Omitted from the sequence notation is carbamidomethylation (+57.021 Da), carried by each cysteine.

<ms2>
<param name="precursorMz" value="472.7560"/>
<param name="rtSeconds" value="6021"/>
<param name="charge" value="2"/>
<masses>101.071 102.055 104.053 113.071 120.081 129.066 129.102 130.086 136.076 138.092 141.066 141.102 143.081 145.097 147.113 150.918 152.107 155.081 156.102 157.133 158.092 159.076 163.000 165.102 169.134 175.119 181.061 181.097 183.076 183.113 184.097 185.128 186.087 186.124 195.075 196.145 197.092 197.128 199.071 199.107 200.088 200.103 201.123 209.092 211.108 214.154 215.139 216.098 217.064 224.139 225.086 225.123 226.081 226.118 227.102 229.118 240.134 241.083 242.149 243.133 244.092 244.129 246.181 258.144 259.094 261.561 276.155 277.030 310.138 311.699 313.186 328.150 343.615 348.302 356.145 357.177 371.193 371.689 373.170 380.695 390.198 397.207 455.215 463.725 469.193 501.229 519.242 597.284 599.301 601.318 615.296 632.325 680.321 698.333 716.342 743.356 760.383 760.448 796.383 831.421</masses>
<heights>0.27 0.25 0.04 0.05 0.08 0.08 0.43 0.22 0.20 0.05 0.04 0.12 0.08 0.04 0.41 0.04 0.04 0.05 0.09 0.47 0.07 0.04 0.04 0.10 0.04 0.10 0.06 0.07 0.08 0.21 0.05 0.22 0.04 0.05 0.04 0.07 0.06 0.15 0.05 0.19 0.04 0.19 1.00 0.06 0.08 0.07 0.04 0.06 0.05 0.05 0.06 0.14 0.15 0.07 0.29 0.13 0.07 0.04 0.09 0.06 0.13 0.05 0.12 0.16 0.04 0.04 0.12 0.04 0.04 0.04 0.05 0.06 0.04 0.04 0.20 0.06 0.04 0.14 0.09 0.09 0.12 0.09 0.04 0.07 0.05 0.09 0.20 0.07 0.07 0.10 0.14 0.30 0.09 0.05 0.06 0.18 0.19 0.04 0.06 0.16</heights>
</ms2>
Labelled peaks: y1+ (147.113), y2+ (276.155), y3+ (390.198), y4+ (519.242), y5+ (632.325), y6+ (760.383), y6++ (380.695), y7+ (831.421), b2+ (185.128), b3+ (313.186), y1-H2O+ (129.102), y1-NH3+ (130.086), y2-H2O+ (258.144), y3-NH3+ (373.170), y4-H2O+ (501.229), y5-NH3+ (615.296), y6-NH3+ (743.356), y6-H2O++ (371.689), a2+ (157.133), int. LEN (357.177), int. QLE (371.193), imm Q (101.071), imm E (102.055)
Candidates, best first: {"LAQLENEK": "firm"}
Mods: none | Molecular formula: C40H69N11O15 | Calculated mass: 943.4975 Da | Mass error: -0.0 ppm | Cleavages seen: 7 of 7 | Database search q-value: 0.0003 | Measured neutral mass: 943.497 Da

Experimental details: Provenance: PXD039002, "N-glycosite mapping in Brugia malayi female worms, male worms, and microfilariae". In terms of species, the sample is from Brugia malayi. Digestion protease: trypsin. Instrument for these spectra: Q Exactive.